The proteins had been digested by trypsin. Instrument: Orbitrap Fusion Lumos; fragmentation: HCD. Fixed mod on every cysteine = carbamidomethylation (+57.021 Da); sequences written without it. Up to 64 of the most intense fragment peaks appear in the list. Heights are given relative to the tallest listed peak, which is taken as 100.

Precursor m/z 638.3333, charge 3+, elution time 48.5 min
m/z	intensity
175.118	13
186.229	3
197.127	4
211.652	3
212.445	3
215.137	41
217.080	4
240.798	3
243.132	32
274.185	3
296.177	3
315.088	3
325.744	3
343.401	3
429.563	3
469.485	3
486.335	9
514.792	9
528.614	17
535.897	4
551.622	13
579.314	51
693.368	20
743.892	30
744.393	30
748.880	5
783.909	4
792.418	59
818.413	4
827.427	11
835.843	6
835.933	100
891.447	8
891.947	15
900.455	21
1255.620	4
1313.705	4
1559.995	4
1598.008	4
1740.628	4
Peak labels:
y1+ +R: 175.118
y2+ +V: 274.185
y4+ +VL: 486.335
y8++: 514.792
y9++ +E: 579.314
y11++ +ID: 693.368
y12++ +T: 743.892
y13++ +P: 792.418
y13+++: 528.614
y14++ +S: 835.933
y15++ +E: 900.455
b2+ +LE: 243.132
y10-NH3+: 1255.620
y13-NH3++: 783.909
y14-NH3++: 827.427
y15-H2O++: 891.447
y15-NH3++: 891.947
a2+: 215.137
int(ES): 217.080
y12++ isotope: 744.393
Candidate peptides: {"LESPTIDEREQEVLVR": "99%"}
PTMs: none; Formula: C81H137N23O30; Mass error: -6.3 ppm; Intensity explained: 86%; Bond coverage: 10 of 15; Measured neutral mass: 1911.978 Da; Cleavage: one end was not made by the enzyme; Residues whose order the peaks leave open: I6-D7, R9-E12, V13-L14